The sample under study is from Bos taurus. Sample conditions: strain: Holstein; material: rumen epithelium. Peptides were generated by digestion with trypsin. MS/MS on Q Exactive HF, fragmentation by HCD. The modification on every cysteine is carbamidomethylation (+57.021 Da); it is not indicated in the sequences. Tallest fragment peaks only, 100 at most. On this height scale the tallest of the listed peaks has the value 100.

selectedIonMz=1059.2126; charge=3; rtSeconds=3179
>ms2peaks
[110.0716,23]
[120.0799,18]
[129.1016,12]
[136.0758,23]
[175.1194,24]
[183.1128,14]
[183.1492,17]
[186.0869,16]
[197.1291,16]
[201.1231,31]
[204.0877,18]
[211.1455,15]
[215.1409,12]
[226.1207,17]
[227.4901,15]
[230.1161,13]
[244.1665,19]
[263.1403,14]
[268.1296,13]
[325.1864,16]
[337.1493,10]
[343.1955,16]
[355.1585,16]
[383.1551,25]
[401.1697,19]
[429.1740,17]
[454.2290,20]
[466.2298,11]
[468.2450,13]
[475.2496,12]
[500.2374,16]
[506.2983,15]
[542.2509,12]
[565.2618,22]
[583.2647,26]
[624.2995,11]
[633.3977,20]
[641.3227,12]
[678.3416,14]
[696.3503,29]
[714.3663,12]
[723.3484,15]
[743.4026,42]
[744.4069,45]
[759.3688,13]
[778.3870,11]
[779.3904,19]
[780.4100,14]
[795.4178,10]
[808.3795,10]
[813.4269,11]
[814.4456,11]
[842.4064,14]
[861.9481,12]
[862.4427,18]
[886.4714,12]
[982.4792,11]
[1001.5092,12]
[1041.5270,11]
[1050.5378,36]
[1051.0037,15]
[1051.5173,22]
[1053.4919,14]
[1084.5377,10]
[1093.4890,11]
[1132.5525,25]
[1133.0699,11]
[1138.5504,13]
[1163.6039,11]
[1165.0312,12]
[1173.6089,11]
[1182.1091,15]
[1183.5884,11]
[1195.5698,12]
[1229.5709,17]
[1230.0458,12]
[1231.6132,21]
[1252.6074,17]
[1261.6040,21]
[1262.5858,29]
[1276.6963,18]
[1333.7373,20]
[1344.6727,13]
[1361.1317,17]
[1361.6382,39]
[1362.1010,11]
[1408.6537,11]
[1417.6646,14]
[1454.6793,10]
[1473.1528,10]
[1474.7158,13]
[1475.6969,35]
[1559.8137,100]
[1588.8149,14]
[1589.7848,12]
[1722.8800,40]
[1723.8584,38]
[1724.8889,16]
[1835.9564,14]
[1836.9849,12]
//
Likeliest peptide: EVGDVTIVVN[Deamidated]NAGAIYPADLLSTKDEEITK
Reliability: 0.45
Lower-ranked matches: EVGDVTIVVNN[Deamidated]AGAIYPADLLSTKDEEITK (0.45); another sequence or form (0.10)
Same sequence; the site is what is uncertain.
Observed mass: 3174.616 Da
Ions assigned, assuming the first: 1559.8137 is y(14) | 1722.8800 is y(15) | 1050.5378 is y(9) | 201.1231 is a(2) | 696.3503 is b(7)-H2O | 583.2647 is b(6)-H2O | 383.1551 is b(4)-H2O | 1132.5525 is y(21)(2+) | 136.0758 is immonium Y | 1231.6132 is y(23)(2+) | 401.1697 is b(4) | 1276.6963 is y(11) | 862.4427 is y(7) | 1252.6074 is b(13)-NH3 | 500.2374 is b(5) | 1182.1091 is y(22)(2+) | 1835.9564 is y(16) | 780.4100 is y(14)(2+) | 268.1296 is b(3)-H2O | 1195.5698 is b(12)-NH3 | 714.3663 is b(7) | 129.1016 is y(1)-H2O | 861.9481 is y(15)(2+) | 1173.6089 is y(22)-NH3(2+) | 813.4269 is b(8) | 1163.6039 is y(10) | 795.4178 is b(8)-H2O